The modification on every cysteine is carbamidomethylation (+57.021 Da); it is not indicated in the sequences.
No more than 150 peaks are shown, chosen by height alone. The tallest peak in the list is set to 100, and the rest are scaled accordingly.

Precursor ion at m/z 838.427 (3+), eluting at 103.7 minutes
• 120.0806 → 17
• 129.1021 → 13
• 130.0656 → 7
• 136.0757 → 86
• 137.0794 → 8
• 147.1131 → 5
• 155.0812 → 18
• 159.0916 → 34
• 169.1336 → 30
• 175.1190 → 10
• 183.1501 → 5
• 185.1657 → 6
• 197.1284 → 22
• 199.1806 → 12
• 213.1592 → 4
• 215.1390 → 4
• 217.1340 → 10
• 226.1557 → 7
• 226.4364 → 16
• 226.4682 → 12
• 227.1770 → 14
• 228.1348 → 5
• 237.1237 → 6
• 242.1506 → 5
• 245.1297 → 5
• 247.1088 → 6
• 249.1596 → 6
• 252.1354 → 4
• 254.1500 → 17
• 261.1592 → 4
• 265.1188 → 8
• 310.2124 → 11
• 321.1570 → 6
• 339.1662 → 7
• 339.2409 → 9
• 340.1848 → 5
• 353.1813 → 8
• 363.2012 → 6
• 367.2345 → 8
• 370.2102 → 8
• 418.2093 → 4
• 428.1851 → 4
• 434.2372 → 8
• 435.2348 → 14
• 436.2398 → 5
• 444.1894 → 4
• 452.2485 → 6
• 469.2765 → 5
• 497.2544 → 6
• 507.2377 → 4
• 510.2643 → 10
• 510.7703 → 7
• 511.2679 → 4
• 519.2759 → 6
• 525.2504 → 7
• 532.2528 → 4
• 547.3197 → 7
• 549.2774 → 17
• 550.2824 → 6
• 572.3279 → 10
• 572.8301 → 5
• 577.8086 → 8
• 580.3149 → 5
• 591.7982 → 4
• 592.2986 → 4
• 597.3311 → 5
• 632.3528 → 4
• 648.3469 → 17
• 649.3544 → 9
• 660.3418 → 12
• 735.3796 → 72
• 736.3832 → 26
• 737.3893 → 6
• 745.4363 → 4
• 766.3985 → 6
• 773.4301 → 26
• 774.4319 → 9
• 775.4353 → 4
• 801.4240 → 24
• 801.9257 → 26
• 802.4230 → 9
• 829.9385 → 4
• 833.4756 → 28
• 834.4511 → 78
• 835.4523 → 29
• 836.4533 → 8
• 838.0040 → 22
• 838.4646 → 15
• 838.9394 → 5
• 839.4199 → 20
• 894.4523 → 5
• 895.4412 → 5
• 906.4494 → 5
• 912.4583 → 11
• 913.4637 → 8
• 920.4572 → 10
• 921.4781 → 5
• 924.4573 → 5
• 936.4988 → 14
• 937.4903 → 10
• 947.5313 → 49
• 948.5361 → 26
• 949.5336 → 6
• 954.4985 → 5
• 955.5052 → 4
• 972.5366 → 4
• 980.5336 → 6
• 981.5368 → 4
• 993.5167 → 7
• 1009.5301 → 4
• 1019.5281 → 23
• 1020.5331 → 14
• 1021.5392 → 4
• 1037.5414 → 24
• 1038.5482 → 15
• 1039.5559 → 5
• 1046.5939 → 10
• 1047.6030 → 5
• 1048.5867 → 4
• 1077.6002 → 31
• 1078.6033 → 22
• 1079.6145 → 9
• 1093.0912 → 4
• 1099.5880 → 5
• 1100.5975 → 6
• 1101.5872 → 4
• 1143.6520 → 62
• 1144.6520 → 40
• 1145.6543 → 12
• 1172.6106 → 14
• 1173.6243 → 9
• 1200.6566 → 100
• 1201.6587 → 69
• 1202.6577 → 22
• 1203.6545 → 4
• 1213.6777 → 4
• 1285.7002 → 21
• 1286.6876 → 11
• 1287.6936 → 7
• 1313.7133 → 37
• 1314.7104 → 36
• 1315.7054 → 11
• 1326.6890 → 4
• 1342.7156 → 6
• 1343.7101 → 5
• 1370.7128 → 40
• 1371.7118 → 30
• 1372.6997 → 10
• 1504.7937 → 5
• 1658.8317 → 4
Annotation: y1 +K 147.1131; y7 833.4756; y8 +F 980.5336; y9 +P 1077.6002; y10 2+ +W 632.3528; y13 +PGS 1504.7937; y14 2+ +P 801.4240; b2 +QL 242.1506; b3 +Q 370.2102; b4 +V 469.2765; b5 +Q 597.3311; b7 +WE 912.4583; b8 +P 1009.5301; y1-H2O 129.1021; b3-NH3 353.1813; b4-NH3 452.2485; b5-NH3 580.3149; b6-NH3 766.3985; b7-H2O 894.4523; b7-NH3 895.4412; immonium F 120.0806; immonium W 159.0916; y14 2+ isotope 801.9257; y14 2+ 2nd isotope 802.4230; b7 isotope 913.4637; y8 isotope 981.5368; y9 isotope 1078.6033; y9 2nd isotope 1079.6145
ID: QLQVQWEPPGSWPFPEIFSLK (high)
PTMs: none; Formula: C122H173N27O31; Intensity explained: 15%; Bonds covered: 11 of 20; Source protein: Interleukin-27 subunit beta (EBI3, Q14213); Species: Homo sapiens; Stretches of unproven order: Q1-L2, W6-E7, P9-S11, P15-L20

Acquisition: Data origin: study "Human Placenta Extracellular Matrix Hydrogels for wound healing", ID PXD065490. The sample was taken from Homo sapiens. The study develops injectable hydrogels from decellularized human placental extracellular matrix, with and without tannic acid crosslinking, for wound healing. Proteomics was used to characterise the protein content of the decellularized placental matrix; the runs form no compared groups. Experimental condition: material: decellularized placental extracellular matrix. The digest was prepared with trypsin. Instrument: Orbitrap Exploris 480.